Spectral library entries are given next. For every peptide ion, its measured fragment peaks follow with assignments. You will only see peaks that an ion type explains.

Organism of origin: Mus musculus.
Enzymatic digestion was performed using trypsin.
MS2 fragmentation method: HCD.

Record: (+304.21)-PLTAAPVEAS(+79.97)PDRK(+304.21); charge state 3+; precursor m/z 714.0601
```text
304.214[56.2] [y2++]
410.254[100.0] [y4++]
451.320[41.7] [y1]
480.283[47.1] [y6-H3PO4++]
515.351[31.4] [b2]
607.420[14.4] [y2]
616.398[29.0] [b3]
642.865[17.1] [y9-H3PO4++]
681.401[14.6] [precursor-H3PO4+++]
687.436[37.2] [b4]
758.473[92.5] [b5]
819.499[15.2] [y4]
1083.635[16.3] [b8]
1084.640[21.5] [b8 M+1]
1223.695[19.5] [b10-H3PO4]
1284.724[47.0] [y9-H3PO4]
```
Chance of being right: 0.99